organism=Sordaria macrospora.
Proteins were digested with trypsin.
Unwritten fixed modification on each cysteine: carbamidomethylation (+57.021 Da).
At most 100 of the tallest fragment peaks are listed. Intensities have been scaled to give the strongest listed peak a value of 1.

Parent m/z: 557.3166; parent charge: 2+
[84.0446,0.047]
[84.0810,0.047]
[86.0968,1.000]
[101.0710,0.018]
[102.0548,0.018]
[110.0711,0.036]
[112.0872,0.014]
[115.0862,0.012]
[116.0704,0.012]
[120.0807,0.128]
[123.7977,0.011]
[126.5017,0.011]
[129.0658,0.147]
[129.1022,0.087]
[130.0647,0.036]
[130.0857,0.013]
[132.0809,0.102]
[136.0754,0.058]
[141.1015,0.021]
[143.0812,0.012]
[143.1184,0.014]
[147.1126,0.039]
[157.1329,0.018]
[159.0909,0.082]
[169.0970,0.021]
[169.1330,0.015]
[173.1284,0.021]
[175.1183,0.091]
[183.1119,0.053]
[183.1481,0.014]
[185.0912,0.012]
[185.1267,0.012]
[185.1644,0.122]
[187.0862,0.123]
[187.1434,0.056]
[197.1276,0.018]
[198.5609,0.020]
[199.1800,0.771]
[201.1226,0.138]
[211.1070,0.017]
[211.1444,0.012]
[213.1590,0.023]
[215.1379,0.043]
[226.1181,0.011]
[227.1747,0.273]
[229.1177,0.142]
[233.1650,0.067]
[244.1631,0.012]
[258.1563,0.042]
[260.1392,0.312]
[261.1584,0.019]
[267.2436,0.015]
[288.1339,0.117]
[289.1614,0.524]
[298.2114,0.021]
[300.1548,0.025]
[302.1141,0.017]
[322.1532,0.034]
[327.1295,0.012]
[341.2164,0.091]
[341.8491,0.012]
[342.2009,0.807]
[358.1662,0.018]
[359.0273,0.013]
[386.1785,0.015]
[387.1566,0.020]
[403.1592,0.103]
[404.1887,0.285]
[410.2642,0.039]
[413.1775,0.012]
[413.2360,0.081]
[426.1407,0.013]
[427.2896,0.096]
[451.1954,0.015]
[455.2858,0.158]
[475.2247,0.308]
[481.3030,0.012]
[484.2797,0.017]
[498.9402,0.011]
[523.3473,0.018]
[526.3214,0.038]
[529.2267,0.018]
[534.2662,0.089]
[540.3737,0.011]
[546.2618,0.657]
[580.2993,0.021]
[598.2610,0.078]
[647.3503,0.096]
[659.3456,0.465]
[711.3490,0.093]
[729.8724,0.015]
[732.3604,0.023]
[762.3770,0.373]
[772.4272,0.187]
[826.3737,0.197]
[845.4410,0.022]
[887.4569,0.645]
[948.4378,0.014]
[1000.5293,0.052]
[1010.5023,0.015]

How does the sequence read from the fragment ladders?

A neutral mass of 1112.619 Da follows from the precursor at m/z 557.3166 with charge 2+.

y ladder as read from the C-terminus, with water plus a proton (19.018) as the base:
y1 175.1183: +156.1005 = R
y? 289.1614: +114.0431 = perhaps N, or G + G
y? 404.1887: +115.0273 = perhaps D
y? 475.2247: +71.0360 = A
y? 546.2618: +71.0371 = A
y? 659.3456: +113.0838 = L/I
y? 772.4272: +113.0816 = L/I
y? 887.4569: +115.0297 = D
How far from the last y ion to MH+? 226.17 = perhaps L/I + L/I

The b ladder begins at 1.007 (a proton) and is read from the N-terminus:
b2 227.1747: +226.1674 = perhaps L/I + L/I
b3 342.2009: +115.0262 = D
b4 455.2858: +113.0849 = L/I

These singly charged ions give only part of the sequence: <gap 226.1674>DLLAA<gap 115.0273><gap 114.0431>R. L stands for leucine or isoleucine, which have the same mass.

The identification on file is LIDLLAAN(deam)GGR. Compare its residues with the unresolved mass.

The gap of 226.1674 is LI, calculated 226.168.
The gap of 115.0273 is N(deam), calculated 115.027.
The gap of 114.0431 is GG, calculated 114.043.
The peptide's calculated mass is 1112.619 Da.

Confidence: secure, 99%
Peak labels: 86.0968 [immonium L/I], 112.0872 [immonium R-NH3], 115.0862 [internal AA-CO], 143.0812 [internal AA], 157.1329 [internal LA-CO], 175.1183 [y1], 185.1267 [internal LA], 199.1800 [a2], 201.1226 [internal ID-CO], 227.1747 [b2], 229.1177 [internal ID], 289.1614 [y3], 298.2114 [internal LLA], 342.2009 [b3], 386.1785 [y4-H2O], 404.1887 [y4], 413.2360 [internal DLLA], 427.2896 [a4], 455.2858 [b4], 475.2247 [y5], 546.2618 [y6], 659.3456 [y7], 772.4272 [y8], 887.4569 [y9]